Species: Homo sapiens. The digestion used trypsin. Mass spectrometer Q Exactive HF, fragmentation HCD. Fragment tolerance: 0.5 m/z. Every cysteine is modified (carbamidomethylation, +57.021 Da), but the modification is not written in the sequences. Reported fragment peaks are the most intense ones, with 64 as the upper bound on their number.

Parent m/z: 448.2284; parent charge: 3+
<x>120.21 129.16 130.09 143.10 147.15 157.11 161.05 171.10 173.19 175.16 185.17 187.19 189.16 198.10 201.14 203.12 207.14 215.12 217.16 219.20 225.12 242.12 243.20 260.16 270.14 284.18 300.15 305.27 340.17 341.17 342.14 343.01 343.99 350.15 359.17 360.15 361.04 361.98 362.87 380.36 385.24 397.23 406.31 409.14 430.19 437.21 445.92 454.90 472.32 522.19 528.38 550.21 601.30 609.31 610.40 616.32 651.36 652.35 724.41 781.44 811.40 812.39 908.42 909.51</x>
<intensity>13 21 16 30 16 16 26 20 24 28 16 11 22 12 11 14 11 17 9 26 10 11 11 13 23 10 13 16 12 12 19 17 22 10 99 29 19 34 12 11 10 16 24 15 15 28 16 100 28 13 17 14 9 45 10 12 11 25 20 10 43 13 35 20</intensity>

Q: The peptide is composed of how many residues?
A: Residues: 12.

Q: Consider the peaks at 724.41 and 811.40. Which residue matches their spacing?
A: The distance between the peaks is 86.99, which fits the residue mass of serine (S), 87.03.

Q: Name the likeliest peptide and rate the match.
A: STVFPSDHIPSR
Reliability: very strong

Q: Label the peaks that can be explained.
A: 120.21 = imm(F), 157.11 = y1-18, 171.10 = b2-18, 175.16 = y1, 189.16 = b2, 260.16 = a3, 270.14 = b3-18, 342.14 = y3-17, 359.17 = y3, 360.15 = y3+i, 406.31 = y7^2, 454.90 = y8^2, 472.32 = y4, 528.38 = y9^2, 601.30 = b6-18, 609.31 = y5, 610.40 = y5+i, 724.41 = y6, 811.40 = y7, 812.39 = y7+i, 908.42 = y8, 909.51 = y8+i

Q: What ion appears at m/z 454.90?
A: The signal at m/z 454.90 is annotated y8^2: the last 8 residues (PSDHIPSR), charge 2+.

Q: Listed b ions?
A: b2.